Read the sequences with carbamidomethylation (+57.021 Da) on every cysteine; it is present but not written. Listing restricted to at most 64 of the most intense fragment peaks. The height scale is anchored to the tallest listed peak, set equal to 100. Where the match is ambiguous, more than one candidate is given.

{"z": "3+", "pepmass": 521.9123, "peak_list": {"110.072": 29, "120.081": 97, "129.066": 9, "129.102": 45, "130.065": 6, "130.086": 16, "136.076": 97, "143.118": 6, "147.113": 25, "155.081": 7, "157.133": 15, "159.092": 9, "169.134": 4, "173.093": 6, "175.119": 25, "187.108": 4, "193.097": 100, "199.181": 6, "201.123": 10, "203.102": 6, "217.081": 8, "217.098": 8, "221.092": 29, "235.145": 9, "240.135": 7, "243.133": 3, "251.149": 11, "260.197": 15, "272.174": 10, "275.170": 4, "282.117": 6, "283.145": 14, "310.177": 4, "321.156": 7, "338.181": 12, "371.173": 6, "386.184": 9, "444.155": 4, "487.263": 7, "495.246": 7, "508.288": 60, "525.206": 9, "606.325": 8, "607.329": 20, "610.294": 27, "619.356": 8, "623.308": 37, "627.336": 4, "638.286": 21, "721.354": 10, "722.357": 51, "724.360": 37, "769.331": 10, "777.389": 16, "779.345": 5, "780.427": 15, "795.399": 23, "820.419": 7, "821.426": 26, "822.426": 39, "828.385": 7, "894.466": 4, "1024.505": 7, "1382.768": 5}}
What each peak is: 175.119 y(1)+ +R, 338.181 y(2)+ +Y, 508.288 y(4)+ +GL, 623.308 y(5)+ +D, 724.360 y(6)+ +T, 795.399 y(7)+ +A, 282.117 b(3)+ +GSH, 525.206 b(5)+ +NE, 638.286 b(6)+ +L, 769.331 b(7)+ +M, 321.156 y(2)-NH3+, 777.389 y(7)-H2O+, 610.294 a(6)+, 110.072 Imm-H, 136.076 Imm-Y
Peptide: GSHNELMATDGLYR, high
Mods: none; Molecular formula: C65H102N20O23S; Calculated mass: 1562.7147 Da; Precursor error: +0.2 ppm; Share of listed intensity explained: 36%; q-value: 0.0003; Species: Nematostella vectensis; Neutral mass: 1562.715 Da

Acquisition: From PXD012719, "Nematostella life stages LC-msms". The sample was sourced from Nematostella vectensis. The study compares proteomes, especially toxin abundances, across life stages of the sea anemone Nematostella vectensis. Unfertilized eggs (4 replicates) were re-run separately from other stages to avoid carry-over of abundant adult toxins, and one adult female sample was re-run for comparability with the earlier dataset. Protein cleavage by trypsin. Spectra were acquired on Q Exactive. Processing: isotope clusters collapsed and converted to charge 1; other peaks left as measured.